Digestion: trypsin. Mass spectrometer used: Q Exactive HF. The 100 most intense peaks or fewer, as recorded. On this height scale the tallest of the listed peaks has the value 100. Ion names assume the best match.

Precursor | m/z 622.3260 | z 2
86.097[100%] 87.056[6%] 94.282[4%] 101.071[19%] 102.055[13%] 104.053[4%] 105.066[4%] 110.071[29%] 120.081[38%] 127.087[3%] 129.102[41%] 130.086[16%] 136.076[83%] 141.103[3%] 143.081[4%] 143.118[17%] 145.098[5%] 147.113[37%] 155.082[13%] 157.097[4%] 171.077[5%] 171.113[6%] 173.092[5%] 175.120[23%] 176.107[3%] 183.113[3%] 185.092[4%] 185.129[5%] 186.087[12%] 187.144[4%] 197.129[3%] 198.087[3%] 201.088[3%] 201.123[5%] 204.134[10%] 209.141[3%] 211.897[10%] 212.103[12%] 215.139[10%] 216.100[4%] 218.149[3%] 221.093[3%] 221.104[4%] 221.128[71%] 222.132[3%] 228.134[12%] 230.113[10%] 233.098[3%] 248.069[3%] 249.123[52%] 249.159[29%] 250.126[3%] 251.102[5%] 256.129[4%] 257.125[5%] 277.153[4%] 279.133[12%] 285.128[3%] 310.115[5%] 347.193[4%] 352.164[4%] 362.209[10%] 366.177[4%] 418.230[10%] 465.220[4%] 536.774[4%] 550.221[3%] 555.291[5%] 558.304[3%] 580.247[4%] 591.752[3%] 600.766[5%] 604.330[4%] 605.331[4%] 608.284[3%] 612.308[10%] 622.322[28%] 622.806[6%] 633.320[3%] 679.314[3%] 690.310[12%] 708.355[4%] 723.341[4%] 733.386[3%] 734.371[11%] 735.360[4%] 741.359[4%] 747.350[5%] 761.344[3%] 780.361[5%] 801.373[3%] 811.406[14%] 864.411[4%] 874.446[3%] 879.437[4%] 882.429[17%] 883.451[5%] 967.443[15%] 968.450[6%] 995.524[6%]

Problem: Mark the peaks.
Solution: 147.11 y1 +K, 204.13 y2 +G, 418.23 y4 +DV, 555.29 y5 +H, 612.31 y6 +G, 811.41 y8 +AQ, 995.52 y10 +IA, 249.12 b2 +TF, 362.21 b3 +I, 129.10 y1-H2O, 130.09 y1-NH3, 723.34 y7-NH3, 221.13 a2, 622.32 prec(2+), 143.08 AA internal, 157.10 VG internal, 185.13 IA internal, 186.09 QG internal, 257.13 AQG internal, 310.12 GHD internal, 352.16 HDV internal, 86.10 immonium L/I, 101.07 immonium Q, 110.07 immonium H, 120.08 immonium F, 222.13 a2 13C, 250.13 b2 13C

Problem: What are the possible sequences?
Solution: TFIAAQGHDVGK
Assignment confidence: firm, 99%
Runners-up: none in contention

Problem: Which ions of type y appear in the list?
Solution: y1, y2, y4, y5, y6, y8 and y10.

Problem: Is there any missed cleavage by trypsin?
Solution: No.